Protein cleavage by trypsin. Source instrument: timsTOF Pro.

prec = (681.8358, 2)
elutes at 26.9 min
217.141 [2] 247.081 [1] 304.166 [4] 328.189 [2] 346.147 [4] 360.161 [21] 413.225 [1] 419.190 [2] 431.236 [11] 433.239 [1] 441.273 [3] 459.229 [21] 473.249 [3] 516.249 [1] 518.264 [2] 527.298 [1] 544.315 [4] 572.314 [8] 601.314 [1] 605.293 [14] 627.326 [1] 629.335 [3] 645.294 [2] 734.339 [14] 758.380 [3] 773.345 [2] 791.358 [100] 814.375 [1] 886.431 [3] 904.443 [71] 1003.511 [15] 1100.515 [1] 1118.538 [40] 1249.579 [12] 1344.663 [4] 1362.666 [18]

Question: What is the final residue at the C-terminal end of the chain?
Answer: It is arginine (R).

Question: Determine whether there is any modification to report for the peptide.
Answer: Yes, deamidation on N3.

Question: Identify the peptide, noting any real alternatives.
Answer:
* IMN[Deamidated]VIGESVDER, 99%

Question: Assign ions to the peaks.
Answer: a2 (217.141), y2 (304.166), N[Deamidated]VI internal (328.189), MN[Deamidated]V internal (346.147), b3 (360.161), y3 (419.190), a4 (431.236), b4 (459.229), y4 (518.264), b5 (572.314), y5 (605.293), b6 (629.335), y6 (734.339), b7 (758.380), y7-H2O (773.345), y7 (791.358), y8-H2O (886.431), y8 (904.443), y9 (1003.511), y10 (1118.538), y11 (1249.579), parent (1362.666)

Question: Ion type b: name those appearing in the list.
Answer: b3, b4, b5, b6 and b7.